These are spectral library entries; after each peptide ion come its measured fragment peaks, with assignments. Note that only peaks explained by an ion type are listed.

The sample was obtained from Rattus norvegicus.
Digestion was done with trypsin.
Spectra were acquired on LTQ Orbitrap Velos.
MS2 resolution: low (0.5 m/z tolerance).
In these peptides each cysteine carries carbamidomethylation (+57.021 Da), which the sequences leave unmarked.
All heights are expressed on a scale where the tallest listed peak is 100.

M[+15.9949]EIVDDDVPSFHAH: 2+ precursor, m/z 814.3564
277.0	4 = b2
364.1	3 = y3
390.1	21 = b3
391.0	3 = b3+i
461.3	3 = a4
489.2	7 = b4
598.3	3 = y5
604.3	9 = b5
605.3	4 = b5+i
676.3	5 = y12^2
695.3	100 = y6
696.3	27 = y6+i
719.2	7 = b6
794.4	17 = y7
795.4	10 = y7+i
805.5	10 = p-H2O^2
834.3	12 = b7
835.4	4 = b7+i
905.4	4 = a8
909.4	10 = y8
915.5	11 = b8-H2O
933.4	27 = b8
934.4	8 = b8+i
1024.4	12 = y9
1025.6	9 = y9+i
1139.5	24 = y10
1140.5	12 = y10+i
1238.5	24 = y11
1239.5	14 = y11+i
1264.4	3 = b11
1351.7	5 = y12
1352.5	3 = y12+i
How sure: 0.99

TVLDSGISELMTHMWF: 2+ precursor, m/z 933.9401
335.2	6 = y2-NH3
352.2	4 = y2
483.3	4 = y3
555.4	3 = b6-H2O
620.3	6 = y4
658.4	6 = a7
668.4	10 = b7-H2O
686.4	13 = b7
721.4	8 = y5
755.5	5 = b8-H2O
758.4	6 = b14^2
825.0	9 = y14-H2O^2
842.4	16 = b15-H2O^2
851.4	100 = b15^2
852.4	18 = y6
884.5	6 = b9-H2O
902.5	6 = b9
965.5	12 = y7
997.6	8 = b10-H2O
1015.5	21 = b10
1016.5	12 = b10+i
1094.4	6 = y8
1128.7	8 = b11-H2O
1146.8	9 = b11
1181.6	32 = y9
1182.5	5 = y9+i
1229.6	3 = b12-H2O
1351.7	11 = y11
1356.6	4 = a13
1366.7	4 = b13-H2O
1384.8	24 = b13
1438.6	10 = y12
1497.7	4 = b14-H2O
1515.6	63 = b14
1553.7	6 = y13
1666.7	4 = y14
How sure: 0.99